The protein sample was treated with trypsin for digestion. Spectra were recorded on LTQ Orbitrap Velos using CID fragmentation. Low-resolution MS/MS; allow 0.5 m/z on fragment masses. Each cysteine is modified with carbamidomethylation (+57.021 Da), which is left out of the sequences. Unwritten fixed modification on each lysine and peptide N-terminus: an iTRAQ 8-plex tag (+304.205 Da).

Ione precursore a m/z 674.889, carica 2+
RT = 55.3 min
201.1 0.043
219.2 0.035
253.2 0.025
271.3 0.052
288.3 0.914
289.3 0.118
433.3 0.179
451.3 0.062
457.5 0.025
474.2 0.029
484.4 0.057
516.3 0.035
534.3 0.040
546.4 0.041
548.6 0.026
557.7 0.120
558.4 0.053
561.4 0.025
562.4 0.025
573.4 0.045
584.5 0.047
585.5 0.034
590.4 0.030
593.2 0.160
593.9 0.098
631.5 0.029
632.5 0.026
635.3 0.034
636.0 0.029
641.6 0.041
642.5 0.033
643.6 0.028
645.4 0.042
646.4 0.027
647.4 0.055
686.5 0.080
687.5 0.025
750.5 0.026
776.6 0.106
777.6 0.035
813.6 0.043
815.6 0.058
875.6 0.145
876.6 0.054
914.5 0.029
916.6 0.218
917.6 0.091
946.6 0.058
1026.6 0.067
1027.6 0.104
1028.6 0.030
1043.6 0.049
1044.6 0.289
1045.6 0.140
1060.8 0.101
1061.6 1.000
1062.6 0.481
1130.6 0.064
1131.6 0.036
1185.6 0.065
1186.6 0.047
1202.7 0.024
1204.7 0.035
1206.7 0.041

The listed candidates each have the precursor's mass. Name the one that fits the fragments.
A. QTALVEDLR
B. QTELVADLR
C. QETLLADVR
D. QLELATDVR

B

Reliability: almost certain
Peak annotations: 288.3 y2, 573.4 y5, 686.5 y6, 815.6 y7, 916.6 y8, 433.3 b1, 534.3 b2, 776.6 b4, 875.6 b5, 946.6 b6, 1061.6 b7, 271.3 y2-NH3, 516.3 b2-H2O, 645.4 b3-H2O, 1043.6 b7-H2O, 1044.6 b7-NH3, 687.5 y6 M+1, 777.6 b4 M+1, 876.6 b5 M+1, 917.6 y8 M+1, 1045.6 b7-NH3 M+1, 1062.6 b7 M+1